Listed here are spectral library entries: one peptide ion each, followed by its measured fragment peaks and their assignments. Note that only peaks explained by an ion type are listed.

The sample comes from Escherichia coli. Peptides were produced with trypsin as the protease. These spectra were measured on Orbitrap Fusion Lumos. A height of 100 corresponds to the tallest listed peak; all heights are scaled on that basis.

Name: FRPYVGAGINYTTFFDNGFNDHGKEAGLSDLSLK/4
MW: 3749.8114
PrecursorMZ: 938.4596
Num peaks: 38
120.081 43 imm F
129.102 57 y1-H2O
130.086 19 y1-NH3
136.076 90 imm Y
143.118 15 int GI-CO
147.113 39 y1
171.113 22 int GI
201.123 19 int LS
221.128 26 int TF-CO
228.134 19 int IN
249.123 15 int TF
250.118 25 int NY-CO
260.197 17 y2
265.118 17 int YT
278.114 16 int NY
287.151 15 b2-NH3
304.176 15 b2
347.229 34 y3
460.312 31 y4
619.818 14 b11²⁺
620.321 20 b11²⁺ isotope
662.371 17 y6
663.364 18 b5
677.869 23 y13²⁺
711.866 14 b13-H2O²⁺
720.383 23 b6
791.424 20 b7
832.478 13 y8
848.443 100 b8
894.449 18 y17²⁺
933.530 37 a9
961.524 33 b9
1008.986 20 y19²⁺
1032.564 27 y10
1075.568 62 b10
1142.649 15 y11-H2O
1354.732 21 y13
1355.736 25 y13 isotope
P(correct): 0.99